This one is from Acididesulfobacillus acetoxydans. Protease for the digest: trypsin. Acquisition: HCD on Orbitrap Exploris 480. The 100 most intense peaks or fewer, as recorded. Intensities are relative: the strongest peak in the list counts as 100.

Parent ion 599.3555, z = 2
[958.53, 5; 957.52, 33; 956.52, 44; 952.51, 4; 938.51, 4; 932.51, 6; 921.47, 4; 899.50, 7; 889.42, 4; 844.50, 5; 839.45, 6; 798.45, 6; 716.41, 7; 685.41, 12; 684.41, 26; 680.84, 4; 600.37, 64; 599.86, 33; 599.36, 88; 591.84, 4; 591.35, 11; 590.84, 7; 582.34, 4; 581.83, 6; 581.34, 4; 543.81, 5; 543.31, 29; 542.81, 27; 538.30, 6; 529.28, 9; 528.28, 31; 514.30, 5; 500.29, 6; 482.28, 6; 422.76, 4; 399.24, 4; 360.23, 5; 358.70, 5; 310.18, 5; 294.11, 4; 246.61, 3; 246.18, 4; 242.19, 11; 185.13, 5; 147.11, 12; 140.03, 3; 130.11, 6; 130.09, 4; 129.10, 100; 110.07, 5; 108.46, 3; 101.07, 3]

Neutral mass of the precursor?
The neutral mass is 1196.696 Da, from (m/z − 1.00728) × 2.

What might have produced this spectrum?
  LKGTNPNINVK [0.99]

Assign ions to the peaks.
147.11 -> y1 | 246.18 -> y2 | 360.23 -> y3 | 684.41 -> y6 | 798.45 -> y7 | 899.50 -> y8 | 956.52 -> y9 | 542.81 -> y10++ | 242.19 -> b2 | 514.30 -> b5 | 952.51 -> b9 | 129.10 -> y1-H2O | 130.09 -> y1-NH3 | 938.51 -> y9-H2O | 590.84 -> p-NH3++ | 599.36 -> p++ | 538.30 -> PNINV internal | 130.11 -> y1-H2O isotope | 543.31 -> y10++ isotope | 543.81 -> y10++ 2nd isotope | 599.86 -> p++ isotope | 685.41 -> y6 isotope | 957.52 -> y9 isotope | 958.53 -> y9 2nd isotope

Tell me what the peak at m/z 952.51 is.
It is b9 at m/z 952.51: the first 9 residues (LKGTNPNIN), charge 1+.

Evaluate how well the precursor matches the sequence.
The calculated value is m/z 599.3511, and the resulting error is +7.3 ppm.